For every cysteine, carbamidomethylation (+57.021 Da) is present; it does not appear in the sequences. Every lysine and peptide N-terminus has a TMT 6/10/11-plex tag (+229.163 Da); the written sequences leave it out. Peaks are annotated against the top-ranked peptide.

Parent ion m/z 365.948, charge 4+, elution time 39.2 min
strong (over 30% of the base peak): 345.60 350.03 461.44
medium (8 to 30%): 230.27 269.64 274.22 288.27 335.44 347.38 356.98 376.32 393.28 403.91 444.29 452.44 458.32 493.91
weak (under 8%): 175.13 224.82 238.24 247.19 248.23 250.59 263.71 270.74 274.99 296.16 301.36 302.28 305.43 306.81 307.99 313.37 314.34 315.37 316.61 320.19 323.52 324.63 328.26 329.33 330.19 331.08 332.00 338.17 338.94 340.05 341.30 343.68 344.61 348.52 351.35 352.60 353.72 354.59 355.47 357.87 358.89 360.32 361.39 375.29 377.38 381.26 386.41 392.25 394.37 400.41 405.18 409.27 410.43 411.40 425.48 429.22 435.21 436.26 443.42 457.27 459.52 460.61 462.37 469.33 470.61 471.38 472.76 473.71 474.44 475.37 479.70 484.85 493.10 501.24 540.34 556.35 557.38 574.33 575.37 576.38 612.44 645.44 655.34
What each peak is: y5+++ at 269.64, b4++ or y7+++ at 356.98, y1 at 376.32, y1 13C at 377.38, b1 at 393.28, b1 13C at 394.37, y5++ at 403.91, y6-H2O++ at 452.44, y2-NH3 at 458.32, y2-NH3 13C at 459.52, y6++ at 461.44, y2 at 475.37, b6++ at 493.91, b2 at 540.34, b3 at 655.34
Sequences that fit:
#1 YM(ox)DGHHVK (firm)
Matched intensity: 32%
Bonds covered: 5 of 7
From protein: Mitochondrial import inner membrane translocase subunit TIM50 (TIMM50, Q3ZCQ8)
Protein positions: 225-232
Measured neutral mass: 1459.763 Da
Residues whose order the peaks leave open: G4-H6

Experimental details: This one is from Homo sapiens. Peptides were produced with trypsin as the protease. Measured on Orbitrap Fusion Lumos (CID). MS2 resolution: low (0.5 m/z tolerance).